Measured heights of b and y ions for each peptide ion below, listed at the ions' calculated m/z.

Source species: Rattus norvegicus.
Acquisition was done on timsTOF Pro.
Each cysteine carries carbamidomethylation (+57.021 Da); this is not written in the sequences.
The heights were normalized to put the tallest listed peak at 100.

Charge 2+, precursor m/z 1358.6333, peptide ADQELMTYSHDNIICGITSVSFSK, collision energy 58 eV
  381.213  12 y3
  468.245  100 y4
  557.257  49 b5
  567.314  55 y5
  654.346  50 y6
  925.499  72 y9
  1085.530  32 y10
  1176.499  76 b10
  1198.614  28 y11
  1518.653  51 b13
  1540.768  61 y14

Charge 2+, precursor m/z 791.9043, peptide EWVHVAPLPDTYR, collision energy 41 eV
  338.182  90 y2
  439.230  89 y3
  552.257  84 b4
  554.257  39 y4
  651.310  44 y5
  651.325  100 b5
  722.362  77 b6
  861.446  61 y7
  932.484  84 y8
  932.499  74 b8
  1031.552  44 y9
  1168.611  11 y10

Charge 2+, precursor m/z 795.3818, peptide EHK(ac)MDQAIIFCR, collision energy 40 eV
  267.109  62 b2
  335.150  61 y2
  437.214  100 b3
  482.218  91 y3
  568.255  56 b4
  595.302  43 y4
  683.282  55 b5
  708.386  61 y5
  779.423  60 y6
  882.377  26 b7
  907.482  75 y7
  995.461  63 b8
  1022.509  69 y8
  1108.546  23 b9
  1153.549  58 y9
  1255.614  38 b10
  1323.655  37 y10

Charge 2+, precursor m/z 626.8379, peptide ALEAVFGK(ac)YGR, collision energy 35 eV
  232.140  22 y2
  314.171  24 b3
  385.208  54 b4
  395.204  44 y3
  484.277  58 b5
  565.309  30 y4
  622.331  81 y5
  631.345  7 b6
  688.366  20 b7
  769.399  100 y6
  858.472  14 b8
  868.468  53 y7
  939.505  30 y8
  1068.547  41 y9
  1078.557  10 b10
  1181.631  25 y10

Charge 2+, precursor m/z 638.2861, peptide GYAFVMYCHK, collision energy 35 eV
  221.092  75 b2
  292.129  100 b3
  439.198  65 b4
  444.202  90 y3
  607.266  55 y4
  738.306  65 y5
  837.375  65 y6
  984.443  75 y7
  1055.480  60 y8

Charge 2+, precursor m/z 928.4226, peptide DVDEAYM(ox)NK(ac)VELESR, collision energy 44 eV
  330.130  59 b3
  391.194  29 y3
  459.172  35 b4
  504.278  43 y4
  530.209  59 b5
  633.320  100 y5
  693.273  34 b6
  732.389  33 y6
  840.308  27 b7
  902.494  14 y7
  954.351  7 b8
  1016.537  41 y8
  1124.456  14 b9
  1163.573  29 y9
  1223.525  14 b10
  1326.636  20 y10
  1397.673  16 y11
  1526.716  5 y12

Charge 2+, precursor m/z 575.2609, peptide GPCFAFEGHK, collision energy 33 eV
  284.172  54 y2
  315.112  60 b3
  341.193  84 y3
  470.236  49 y4
  617.304  46 y5
  688.341  68 y6
  809.329  52 b7
  835.410  100 y7
  995.440  44 y8

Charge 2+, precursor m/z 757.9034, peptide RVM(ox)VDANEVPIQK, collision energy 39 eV
  388.255  49 y3
  485.308  100 y4
  502.281  16 b4
  584.377  58 y5
  617.308  48 b5
  688.345  65 b6
  898.499  24 y8
  931.430  54 b8
  1030.499  56 b9
  1240.635  58 b11
  1368.694  8 b12

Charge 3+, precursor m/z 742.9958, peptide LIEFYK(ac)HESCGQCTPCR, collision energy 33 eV
  227.175  35 b2
  347.144  47 y5(2+)
  356.218  63 b3
  432.202  55 y3
  439.684  26 y7(2+)
  487.261  3 b7(2+)
  503.286  23 b4
  519.699  36 y8(2+)
  533.250  63 y4
  551.782  29 b8(2+)
  563.215  24 y9(2+)
  595.298  22 b9(2+)
  666.350  17 b5
  675.313  4 b10(2+)
  693.281  43 y5
  696.266  30 y11(2+)
  703.824  32 b11(2+)
  767.853  26 b12(2+)
  781.319  17 y12(2+)
  821.339  17 y6
  836.455  15 b6
  847.869  15 b13(2+)
  862.851  45 y13(2+)
  878.361  28 y7
  898.393  28 b14(2+)
  936.385  33 y14(2+)
  1000.906  100 y15(2+)
  1038.391  8 y8
  1057.448  13 y16(2+)
  1102.557  10 b8
  1125.423  13 y9
  1189.589  20 b9
  1254.466  16 y10
  1349.620  10 b10
  1391.525  3 y11
  1534.699  4 b12

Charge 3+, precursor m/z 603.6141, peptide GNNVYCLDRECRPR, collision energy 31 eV
  272.172  48 y2
  385.183  100 b4
  437.227  78 y6(2+)
  494.741  50 y7(2+)
  631.298  62 y9(2+)
  712.830  72 y10(2+)
  762.364  50 y11(2+)
  819.385  43 y12(2+)
  936.388  54 b8

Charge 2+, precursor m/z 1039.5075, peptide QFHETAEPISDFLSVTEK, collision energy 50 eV
  377.203  36 y3
  413.193  100 b3
  542.236  40 b4
  643.283  36 b5
  823.456  31 y7
  843.363  46 b7
  1235.652  77 y11
  1364.694  44 y12
  1435.731  62 y13